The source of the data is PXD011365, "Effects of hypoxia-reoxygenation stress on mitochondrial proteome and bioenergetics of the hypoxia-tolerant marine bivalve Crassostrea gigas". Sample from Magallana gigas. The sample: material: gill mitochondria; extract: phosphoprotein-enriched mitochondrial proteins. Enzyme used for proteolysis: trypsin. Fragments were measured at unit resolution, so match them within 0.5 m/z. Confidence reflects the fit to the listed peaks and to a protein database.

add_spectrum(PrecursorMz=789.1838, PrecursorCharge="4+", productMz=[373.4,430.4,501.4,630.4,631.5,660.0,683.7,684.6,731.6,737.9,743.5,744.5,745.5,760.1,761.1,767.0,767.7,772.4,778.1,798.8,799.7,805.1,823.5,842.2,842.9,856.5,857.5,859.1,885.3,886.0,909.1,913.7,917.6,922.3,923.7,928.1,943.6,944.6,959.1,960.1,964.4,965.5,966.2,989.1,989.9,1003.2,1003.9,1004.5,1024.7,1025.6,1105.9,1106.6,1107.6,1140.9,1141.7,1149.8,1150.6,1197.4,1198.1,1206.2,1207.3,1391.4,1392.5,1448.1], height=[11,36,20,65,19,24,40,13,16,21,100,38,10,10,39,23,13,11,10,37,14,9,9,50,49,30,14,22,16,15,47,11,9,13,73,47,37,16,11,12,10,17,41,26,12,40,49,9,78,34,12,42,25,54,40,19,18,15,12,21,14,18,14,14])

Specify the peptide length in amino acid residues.
Length: 28 residues.

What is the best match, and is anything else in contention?
DVLQITPHEIKDTLIEMAYSLIEAGLIK
Conf.: 99%

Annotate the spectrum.
y(3) 373.4 | y(4) 430.4 | y(5) 501.4 | y(6) 630.4 | y(6) iso1 631.5 | b(17)+++ 660.0 | b(18)+++ 683.7 | y(7) 743.5 | y(7) iso1 744.5 | y(14)-H2O++ or b(20)+++ 767.0 | b(22)+++ 842.2 | y(8) 856.5 | y(8) iso1 857.5 | b(15)++ 859.1 | b(23)+++ 885.3 | b(24)+++ 909.1 | b(16)++ 923.7 | b(25)+++ 928.1 | y(9) 943.6 | y(9) iso1 944.6 | b(26)+++ 965.5 | b(17)++ 989.1 | b(27)+++ 1003.2 | y(18)++ 1004.5 | b(18)++ 1024.7 | b(19)++ 1105.9 | y(10) 1106.6 | y(10) iso1 1107.6 | b(20)++ 1149.8 | b(21)++ 1206.2 | b(25)++ 1391.4 | b(26)++ 1448.1

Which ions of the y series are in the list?
y3, y4, y5, y6, y7, y8, y9, y10 and y18.

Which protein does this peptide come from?
EF-hand domain-containing protein (A0A8W8IG65), residues 542 to 569 (shared; other genes: 3).